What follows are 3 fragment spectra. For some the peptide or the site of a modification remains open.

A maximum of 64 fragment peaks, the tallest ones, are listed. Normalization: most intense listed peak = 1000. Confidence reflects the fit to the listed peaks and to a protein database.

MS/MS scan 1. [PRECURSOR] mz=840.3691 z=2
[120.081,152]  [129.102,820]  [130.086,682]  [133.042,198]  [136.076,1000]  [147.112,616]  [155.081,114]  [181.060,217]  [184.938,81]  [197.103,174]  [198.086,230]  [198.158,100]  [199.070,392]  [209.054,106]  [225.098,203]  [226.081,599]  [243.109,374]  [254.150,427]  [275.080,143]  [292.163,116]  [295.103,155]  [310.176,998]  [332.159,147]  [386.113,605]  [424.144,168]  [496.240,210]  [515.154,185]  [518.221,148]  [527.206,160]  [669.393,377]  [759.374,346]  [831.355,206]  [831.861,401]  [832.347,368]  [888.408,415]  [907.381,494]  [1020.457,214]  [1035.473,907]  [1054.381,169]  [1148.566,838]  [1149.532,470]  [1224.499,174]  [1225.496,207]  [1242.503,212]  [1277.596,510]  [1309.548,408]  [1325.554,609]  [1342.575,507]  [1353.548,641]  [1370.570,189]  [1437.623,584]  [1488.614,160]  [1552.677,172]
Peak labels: 120.081 = immonium F, 129.102 = y1-H2O, 130.086 = y1-NH3, 133.042 = immonium C(cam), 136.076 = immonium Y, 147.112 = y1, 181.060 = internal-GE[+21.9819]-CO, 209.054 = internal-GE[+21.9819], 225.098 = b2-H2O, 226.081 = b2-NH3, 243.109 = b2, 275.080 = internal-NC[+57.0215], 292.163 = y2-H2O, 310.176 = y2, 386.113 = b3-NH3, 515.154 = b4-NH3, 518.221 = y4, 759.374 = y6, 831.355 = precursor-H2O^2+, 831.861 = precursor-NH3^2+, 888.408 = y7, 1035.473 = y8, 1148.566 = y9, 1277.596 = y10, 1342.575 = a11, 1353.548 = b11-NH3, 1370.570 = b11, 1437.623 = y11
Top hit: QNC[+57.0215]ELFEQLGEYK with a sodium ion in place of a proton (+21.982 Da); the site is not settled
Confidence: 0.90
Measured neutral mass: 1678.724 Da

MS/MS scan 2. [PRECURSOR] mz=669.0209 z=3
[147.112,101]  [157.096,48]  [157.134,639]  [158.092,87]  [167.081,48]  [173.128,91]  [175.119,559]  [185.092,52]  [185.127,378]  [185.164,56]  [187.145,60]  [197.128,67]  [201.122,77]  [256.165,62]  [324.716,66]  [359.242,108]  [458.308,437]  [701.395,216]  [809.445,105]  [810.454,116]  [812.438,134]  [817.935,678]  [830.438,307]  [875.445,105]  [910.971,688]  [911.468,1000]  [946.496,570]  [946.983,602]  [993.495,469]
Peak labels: 157.134 = a2, 158.092 = y1-NH3, 175.119 = y1, 185.127 = b2, 256.165 = b3, 359.242 = y3, 458.308 = y4, 701.395 = y6, 812.438 = y7-H2O, 817.935 = y13^2+, 830.438 = y7, 875.445 = y14^2+, 910.971 = y15^2+, 911.468 = y15^2+ iso1, 946.496 = y16^2+, 993.495 = y8
Top hit: LAADD[-18.0106]FRLKYENEVALR
Confidence: 0.80
Not ruled out: another sequence or form (prob. 0.20)
Measured neutral mass: 2004.041 Da

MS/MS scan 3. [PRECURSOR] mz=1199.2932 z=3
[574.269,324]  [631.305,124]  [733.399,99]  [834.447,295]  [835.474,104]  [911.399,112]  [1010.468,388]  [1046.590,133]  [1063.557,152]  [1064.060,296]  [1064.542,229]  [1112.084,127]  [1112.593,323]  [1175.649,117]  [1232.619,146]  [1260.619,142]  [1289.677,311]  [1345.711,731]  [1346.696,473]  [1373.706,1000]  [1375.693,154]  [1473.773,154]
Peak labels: 574.269 = b10^2+, 733.399 = y6, 834.447 = y7, 911.399 = b8, 1010.468 = b9, 1046.590 = y9, 1063.557 = y19^2+, 1064.060 = y19^2+ iso1, 1112.084 = y20^2+, 1112.593 = y20^2+ iso1, 1175.649 = y10, 1232.619 = a11, 1260.619 = b11, 1289.677 = y11, 1373.706 = b12
Top hit: SGNTFRPEVHLLPPPSEELALNELVTLTC[+57.0215]LAR, carrying a sodium ion in place of a proton (+21.982 Da) at an undetermined site
Confidence: 0.40
Not ruled out: another sequence or form (prob. 0.60)
Measured neutral mass: 3594.858 Da

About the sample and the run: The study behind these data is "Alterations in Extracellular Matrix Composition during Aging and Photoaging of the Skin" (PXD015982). Organism(s): Homo sapiens. Proteins were digested with trypsin. Analysis was carried out on LTQ Orbitrap Velos.